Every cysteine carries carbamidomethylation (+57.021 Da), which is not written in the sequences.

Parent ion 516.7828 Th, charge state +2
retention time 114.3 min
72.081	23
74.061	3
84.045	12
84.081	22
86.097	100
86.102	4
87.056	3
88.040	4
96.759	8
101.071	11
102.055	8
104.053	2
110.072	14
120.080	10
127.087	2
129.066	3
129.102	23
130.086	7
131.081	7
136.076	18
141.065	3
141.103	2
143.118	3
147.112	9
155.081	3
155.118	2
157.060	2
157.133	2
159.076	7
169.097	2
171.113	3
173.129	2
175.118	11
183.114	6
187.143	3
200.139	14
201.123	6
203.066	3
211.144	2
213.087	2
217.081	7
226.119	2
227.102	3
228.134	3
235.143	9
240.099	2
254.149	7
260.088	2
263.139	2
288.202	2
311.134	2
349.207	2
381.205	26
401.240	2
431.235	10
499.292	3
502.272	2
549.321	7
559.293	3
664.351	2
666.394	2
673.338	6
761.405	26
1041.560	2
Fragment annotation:
imm(T): 74.06
imm(K-NH3): 84.08
imm(L/I): 86.10
imm(D): 88.04
y1-H2O: 129.10
y1-NH3: 130.09
a2: 131.08
b2-H2O: 141.07
y1: 147.11
b2: 159.08
int. SL-CO: 173.13
int. SL-H2O: 183.11
int. SL: 201.12
int. DS: 203.07
int. LP: 211.14
int. PD: 213.09
b3-H2O: 254.15
y3: 349.21
y7²⁺: 381.21
y5: 549.32
y6: 664.35
y7: 761.41
Plausible peptides:
* ASLPDSLTTK [99%]
Mods: none
Formula: C44H77N11O17
Monoisotopic mass: 1031.5499 Da
Precursor error: +1.1 ppm
Intensity explained: 55%
Precursor neutral mass: 1031.551 Da
Stretches of unproven order: A1-S2, S6-L7

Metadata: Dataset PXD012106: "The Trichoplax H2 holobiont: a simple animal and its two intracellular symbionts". Biological source: Trichoplax sp. H2. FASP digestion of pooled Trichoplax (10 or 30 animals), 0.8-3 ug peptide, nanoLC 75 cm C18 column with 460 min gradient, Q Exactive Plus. Recorded for this sample: material: whole animals. Protein digestion was performed with trypsin. Ions fragmented via HCD.